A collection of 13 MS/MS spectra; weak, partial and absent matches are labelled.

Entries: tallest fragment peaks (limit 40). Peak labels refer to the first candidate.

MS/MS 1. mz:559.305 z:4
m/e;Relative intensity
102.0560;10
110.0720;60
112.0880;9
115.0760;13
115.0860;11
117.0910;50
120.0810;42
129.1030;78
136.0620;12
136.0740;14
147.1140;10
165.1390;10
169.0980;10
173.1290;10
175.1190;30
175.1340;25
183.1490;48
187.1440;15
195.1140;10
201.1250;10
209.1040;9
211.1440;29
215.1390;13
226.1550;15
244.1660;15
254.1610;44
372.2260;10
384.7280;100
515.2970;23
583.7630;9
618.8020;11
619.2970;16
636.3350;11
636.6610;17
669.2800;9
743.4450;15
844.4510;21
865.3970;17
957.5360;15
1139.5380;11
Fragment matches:
ion	m/z
immonium E	102.0560
immonium R-17	112.0880
immonium F	120.0810
y1-18	129.1030
y1	147.1140
y2-18	226.1550
y2	244.1660
b2	254.1610
b5	669.2800
y8	844.4510
b7-18	865.3970
y9	957.5360
Best match: RPS[Phospho]TFLTLAPIISGAEQKPK, probability 0.55; RPST[Phospho]FLTLAPIISGAEQKPK, probability 0.30
Protein: Uncharacterized protein (NCU02080, Q7SEY4) | Location: 17-36

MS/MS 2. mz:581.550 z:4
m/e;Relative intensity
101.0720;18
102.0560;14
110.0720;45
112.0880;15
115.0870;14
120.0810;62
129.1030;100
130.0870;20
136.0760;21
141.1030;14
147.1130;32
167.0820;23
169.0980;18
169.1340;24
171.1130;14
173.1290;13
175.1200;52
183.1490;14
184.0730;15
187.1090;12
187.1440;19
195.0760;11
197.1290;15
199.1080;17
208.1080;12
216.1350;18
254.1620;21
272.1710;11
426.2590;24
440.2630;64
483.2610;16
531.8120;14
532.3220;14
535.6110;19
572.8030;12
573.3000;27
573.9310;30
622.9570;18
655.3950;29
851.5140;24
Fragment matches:
ion	m/z
a1	101.0720
immonium E	102.0560
immonium R-17	112.0880
y1	175.1200
b2-18	208.1080
y2-18	254.1620
y2	272.1710
y8(2+)	426.2590
y4	440.2630
y6	655.3950
y8	851.5140
Best match: QPS[Phospho]PGKAPETQLGTPVSKPAPR, probability 0.30; QPSPGKAPETQLGT[Phospho]PVSKPAPR, probability 0.20; QPSPGKAPET[Phospho]QLGTPVSKPAPR, probability 0.10

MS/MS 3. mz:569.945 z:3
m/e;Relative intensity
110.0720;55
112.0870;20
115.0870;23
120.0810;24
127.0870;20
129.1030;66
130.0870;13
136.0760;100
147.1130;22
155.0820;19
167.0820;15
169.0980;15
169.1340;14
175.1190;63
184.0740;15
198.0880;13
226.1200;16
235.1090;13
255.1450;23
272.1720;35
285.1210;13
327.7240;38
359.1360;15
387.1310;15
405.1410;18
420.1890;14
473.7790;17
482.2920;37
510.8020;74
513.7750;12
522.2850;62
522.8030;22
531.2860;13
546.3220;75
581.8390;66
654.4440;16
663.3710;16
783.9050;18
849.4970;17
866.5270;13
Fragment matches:
ion	m/z
immonium R-17	112.0870
internal-GP-28	127.0870
immonium Y	136.0760
internal-GP	155.0820
y1	175.1190
b3-98	198.0880
internal-AGP	226.1200
internal-YA	235.1090
y2-17	255.1450
y2	272.1720
b4-98	285.1210
y5(2+)	327.7240
y8-17(2+)	473.7790
y8(2+)	482.2920
y9(2+)	510.8020
y10(2+)	546.3220
y11(2+)	581.8390
y5	654.4440
y12(2+)	663.3710
y7-17	849.4970
y7	866.5270
Best match: AS[Phospho]GSYAAGPPDILRPR, probability 0.75; ASGS[Phospho]YAAGPPDILRPR, probability 0.25
Protein: Amino acid permease (NCU05776, V5IKP7) | Location: 8-23

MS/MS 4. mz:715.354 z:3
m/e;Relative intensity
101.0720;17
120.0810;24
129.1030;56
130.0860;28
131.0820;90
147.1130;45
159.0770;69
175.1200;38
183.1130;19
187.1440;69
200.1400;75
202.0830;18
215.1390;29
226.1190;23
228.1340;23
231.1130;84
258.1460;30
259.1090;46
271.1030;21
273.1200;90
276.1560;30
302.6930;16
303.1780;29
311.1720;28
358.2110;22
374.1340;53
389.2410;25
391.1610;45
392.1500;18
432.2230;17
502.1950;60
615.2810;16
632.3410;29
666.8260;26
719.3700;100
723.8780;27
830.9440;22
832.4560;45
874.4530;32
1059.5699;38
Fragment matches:
ion	m/z
y1-18	129.1030
y1-17	130.0860
a2	131.0820
y1	147.1130
b2	159.0770
y2-18	258.1460
b3	273.1200
y2	276.1560
y3	389.2410
y14-98(2+)	723.8780
y16-98(2+)	830.9440
y8-98	874.4530
y10-98	1059.5699
Best match: SANITISNSVGKLSS[Phospho]SEIEK, probability 0.40; SANITISNSVGKLS[Phospho]SSEIEK, probability 0.30; SANITISNSVGKLSSS[Phospho]EIEK, probability 0.15
Protein: non-chaperonin molecular chaperone ATPase (hsp70-2, Q7RW06) | Location: 474-493

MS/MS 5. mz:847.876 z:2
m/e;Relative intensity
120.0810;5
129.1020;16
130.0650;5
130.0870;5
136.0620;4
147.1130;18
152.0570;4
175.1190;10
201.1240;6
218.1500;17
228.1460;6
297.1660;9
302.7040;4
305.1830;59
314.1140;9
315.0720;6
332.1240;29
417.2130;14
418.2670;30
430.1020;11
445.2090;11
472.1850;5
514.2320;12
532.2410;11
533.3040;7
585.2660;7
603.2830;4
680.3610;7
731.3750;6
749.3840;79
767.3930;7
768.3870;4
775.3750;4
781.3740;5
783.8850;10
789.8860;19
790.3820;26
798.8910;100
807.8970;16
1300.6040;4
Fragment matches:
ion	m/z
immonium F	120.0810
y1	175.1190
b2	228.1460
b3-98	297.1660
precursor-98(2+)	798.8910
y13	1300.6040
Best match: RAS[Phospho]SVSSQSSTTGGFR, probability 0.40

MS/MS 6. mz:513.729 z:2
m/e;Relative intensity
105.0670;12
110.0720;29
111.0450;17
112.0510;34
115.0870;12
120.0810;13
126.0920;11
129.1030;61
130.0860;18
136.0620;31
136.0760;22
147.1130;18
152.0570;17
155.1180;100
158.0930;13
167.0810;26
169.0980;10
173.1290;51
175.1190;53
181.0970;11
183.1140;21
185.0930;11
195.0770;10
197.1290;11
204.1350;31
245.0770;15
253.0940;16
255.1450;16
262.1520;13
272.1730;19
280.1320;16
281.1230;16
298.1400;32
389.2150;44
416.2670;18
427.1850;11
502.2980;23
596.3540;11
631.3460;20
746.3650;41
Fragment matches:
ion	m/z
y1-18	129.1030
y1-17	130.0860
y1	147.1130
b2-98	183.1140
y2	204.1350
a2	253.0940
b3-98	298.1400
y4	389.2150
b4-98	427.1850
y5	502.2980
y6	631.3460
y7	746.3650
Best match: S[Phospho]IDELGQGK, probability 0.99
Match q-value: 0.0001 | Protein: DnaJ domain-containing protein (NCU02490, Q7SG74) | Location: 432-440

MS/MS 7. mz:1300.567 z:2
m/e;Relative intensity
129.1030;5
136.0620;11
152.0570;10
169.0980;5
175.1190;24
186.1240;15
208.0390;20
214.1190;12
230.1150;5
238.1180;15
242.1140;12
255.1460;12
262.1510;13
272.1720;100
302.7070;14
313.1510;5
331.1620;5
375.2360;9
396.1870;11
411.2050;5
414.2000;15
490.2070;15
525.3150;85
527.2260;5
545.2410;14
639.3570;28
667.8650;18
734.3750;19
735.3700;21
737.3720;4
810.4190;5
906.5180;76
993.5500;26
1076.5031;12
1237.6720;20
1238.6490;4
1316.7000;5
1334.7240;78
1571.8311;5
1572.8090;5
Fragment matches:
ion	m/z
y1	175.1190
internal-SAA	230.1150
b3-18	242.1140
y2-17	255.1460
y2	272.1720
b4-18	313.1510
b4	331.1620
b5-98	414.2000
y5	525.3150
b6-98	545.2410
y6	639.3570
y13(2+)	667.8650
y9	906.5180
y10	993.5500
y12	1237.6720
y13	1334.7240
y16-98	1571.8311
Best match: TSAAT[Phospho]MSSNPGT[Phospho]PPFSPGLNPGVPR, probability 0.25; TSAATMSS[Phospho]NPGT[Phospho]PPFSPGLNPGVPR, probability 0.25; TSAATMS[Phospho]SNPGT[Phospho]PPFSPGLNPGVPR, probability 0.20; TSAAT[Phospho]MSS[Phospho]NPGTPPFSPGLNPGVPR, probability 0.10

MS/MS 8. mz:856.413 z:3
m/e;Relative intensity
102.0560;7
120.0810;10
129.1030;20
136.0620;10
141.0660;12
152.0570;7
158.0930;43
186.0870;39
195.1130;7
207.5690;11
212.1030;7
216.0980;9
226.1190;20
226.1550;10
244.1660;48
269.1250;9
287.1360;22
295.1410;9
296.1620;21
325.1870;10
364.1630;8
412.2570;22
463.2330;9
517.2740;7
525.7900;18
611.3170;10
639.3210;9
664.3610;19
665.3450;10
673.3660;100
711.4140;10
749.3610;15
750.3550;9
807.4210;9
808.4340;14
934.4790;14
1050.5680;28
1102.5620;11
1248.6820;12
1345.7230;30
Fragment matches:
ion	m/z
y1-18	129.1030
a2	158.0930
b2	186.0870
internal-PP	195.1130
internal-PN	212.1030
internal-TN	216.0980
internal-PQ	226.1190
y2-18	226.1550
y2	244.1660
b3-18	269.1250
b3	287.1360
internal-PPT	296.1620
internal-PQV	325.1870
y4	412.2570
y10-17(2+)	517.2740
y10(2+)	525.7900
internal-PQVTNA	611.3170
internal-PNQGNK	639.3210
y13-18(2+)	664.3610
y13(2+)	673.3660
y7	711.4140
y10	1050.5680
y12	1248.6820
y13	1345.7230
Best match: NATSS[Phospho]PQVTNAAPPTPNQGNKPAPK, probability 0.70; NATS[Phospho]SPQVTNAAPPTPNQGNKPAPK, probability 0.10; NATSSPQVT[Phospho]NAAPPTPNQGNKPAPK, probability 0.10
Protein: SOM1 protein (NCU05791, V5IKI4) | Location: 666-690

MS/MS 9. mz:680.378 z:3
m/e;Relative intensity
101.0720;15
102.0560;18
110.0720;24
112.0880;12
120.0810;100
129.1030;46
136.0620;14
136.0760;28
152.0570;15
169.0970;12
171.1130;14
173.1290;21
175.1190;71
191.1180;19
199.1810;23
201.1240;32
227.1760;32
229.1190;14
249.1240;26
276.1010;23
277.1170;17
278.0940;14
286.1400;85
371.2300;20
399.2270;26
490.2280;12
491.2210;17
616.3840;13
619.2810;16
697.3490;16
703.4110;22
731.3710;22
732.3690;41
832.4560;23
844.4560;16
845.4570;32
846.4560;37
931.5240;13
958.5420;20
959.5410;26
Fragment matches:
ion	m/z
immonium Q	101.0720
immonium E	102.0560
immonium R-17	112.0880
y1	175.1190
y6	616.3840
b7	697.3490
y7	703.4110
y8	832.4560
y9	931.5240
Best match: LPASQAELAQVVESGTLAVR, probability 0.90
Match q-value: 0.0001 | Protein: Rho termination factor N-terminal domain-containing protein (NCU04232, Q1K7K0) | Location: 171-190

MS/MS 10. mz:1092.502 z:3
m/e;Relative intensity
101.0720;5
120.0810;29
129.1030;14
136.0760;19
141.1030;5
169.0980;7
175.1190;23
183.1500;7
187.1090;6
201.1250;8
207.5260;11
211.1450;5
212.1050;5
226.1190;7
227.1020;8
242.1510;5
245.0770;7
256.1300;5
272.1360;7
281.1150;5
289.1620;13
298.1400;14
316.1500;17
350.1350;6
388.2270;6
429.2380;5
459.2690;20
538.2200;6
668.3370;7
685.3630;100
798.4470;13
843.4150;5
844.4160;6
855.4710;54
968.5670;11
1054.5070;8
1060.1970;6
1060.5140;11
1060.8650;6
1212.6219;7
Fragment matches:
ion	m/z
immonium Q	101.0720
immonium F	120.0810
immonium Y	136.0760
internal-SV-18	169.0980
y1	175.1190
internal-PL-28	183.1500
internal-SV	187.1090
b2	201.1250
internal-PL	211.1450
internal-PE	227.1020
internal-LQ	242.1510
internal-DE	245.0770
y2-17	272.1360
y2	289.1620
b3-18	298.1400
b3	316.1500
internal-SFD	350.1350
y3	388.2270
b4	429.2380
y4	459.2690
y6-17	668.3370
y6	685.3630
y7	798.4470
y8	855.4710
y11	1212.6219
Best match: LSDLQNDTES[Phospho]PLYSVSSFDELGLPEAVNR, probability 0.40; LSDLQNDTESPLYSVS[Phospho]SFDELGLPEAVNR, probability 0.15; LSDLQNDTESPLYSVSS[Phospho]FDELGLPEAVNR, probability 0.15; LSDLQNDTESPLYS[Phospho]VSSFDELGLPEAVNR, probability 0.10

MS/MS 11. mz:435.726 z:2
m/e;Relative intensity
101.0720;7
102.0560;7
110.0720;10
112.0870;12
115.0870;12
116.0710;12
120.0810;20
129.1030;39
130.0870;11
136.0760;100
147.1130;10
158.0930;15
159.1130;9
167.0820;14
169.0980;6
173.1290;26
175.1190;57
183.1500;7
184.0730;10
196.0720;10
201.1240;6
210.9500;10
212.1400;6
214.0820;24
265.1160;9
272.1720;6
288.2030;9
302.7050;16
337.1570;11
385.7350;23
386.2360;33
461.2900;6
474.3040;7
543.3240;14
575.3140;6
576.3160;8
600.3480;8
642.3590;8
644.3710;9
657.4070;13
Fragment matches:
ion	m/z
immonium R-17	112.0870
y1-17	158.0930
y1	175.1190
b2-18	212.1400
y2	288.2030
y4	474.3040
y5-98	543.3240
y6-98	644.3710
Best match: KTS[Phospho]VSIR, probability 0.90; KT[Phospho]SVSIR, probability 0.05
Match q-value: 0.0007 | Protein: GTPase-activating protein gyp3 (NCU04514, Q7RY49) | Location: 323-329

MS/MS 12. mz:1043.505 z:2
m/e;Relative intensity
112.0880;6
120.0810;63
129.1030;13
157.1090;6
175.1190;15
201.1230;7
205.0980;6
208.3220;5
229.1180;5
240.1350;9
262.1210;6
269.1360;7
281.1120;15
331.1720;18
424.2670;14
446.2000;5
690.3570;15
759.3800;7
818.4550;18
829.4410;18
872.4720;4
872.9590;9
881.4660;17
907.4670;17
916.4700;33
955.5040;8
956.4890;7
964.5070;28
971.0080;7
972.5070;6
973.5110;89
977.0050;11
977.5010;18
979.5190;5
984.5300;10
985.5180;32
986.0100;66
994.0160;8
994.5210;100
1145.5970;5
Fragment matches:
ion	m/z
immonium R-17	112.0880
y1-18	157.1090
y1	175.1190
y3-98	331.1720
b4	424.2670
y4-98	446.2000
b8	818.4550
b15(2+)	829.4410
b16(2+)	872.9590
b17-98(2+)	907.4670
y17-98(2+)	916.4700
precursor-98(2+)	994.5210
b11	1145.5970
Best match: RGPLPPAEPTEQIRDSS[Phospho]R, probability 0.80; RGPLPPAEPTEQIRDS[Phospho]SR, probability 0.10
Protein: Translation initiation factor 4B (NCU00457, Q7RXY7) | Location: 220-237

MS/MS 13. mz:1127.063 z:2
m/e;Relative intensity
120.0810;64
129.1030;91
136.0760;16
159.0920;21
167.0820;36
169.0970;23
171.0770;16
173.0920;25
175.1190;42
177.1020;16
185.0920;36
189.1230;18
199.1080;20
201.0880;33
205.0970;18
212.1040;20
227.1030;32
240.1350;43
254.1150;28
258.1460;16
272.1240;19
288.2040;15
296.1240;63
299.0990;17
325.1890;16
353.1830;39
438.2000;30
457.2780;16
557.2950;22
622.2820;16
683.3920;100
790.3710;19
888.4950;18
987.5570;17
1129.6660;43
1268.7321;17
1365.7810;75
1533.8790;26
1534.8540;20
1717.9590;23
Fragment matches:
ion	m/z
y1	175.1190
b3-98	212.1040
y2	288.2040
internal-PSPA	353.1830
b5-98	438.2000
b7-98	622.2820
y13(2+)	683.3920
b9-98	790.3710
y8	888.4950
y9	987.5570
y12	1268.7321
y13	1365.7810
y15	1533.8790
y17	1717.9590
Best match: AAS[Phospho]PEPSPAPPAIVALSAEEIR, probability 0.90
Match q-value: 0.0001 | Protein: S-adenosyl-L-methionine-dependent methyltransferase (NCU04909, Q7S3V8) | Location: 26-47

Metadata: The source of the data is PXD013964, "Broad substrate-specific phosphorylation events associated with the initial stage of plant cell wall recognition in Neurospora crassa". The sample was prepared from Neurospora crassa. Digested with trypsin. Instrument | Q Exactive.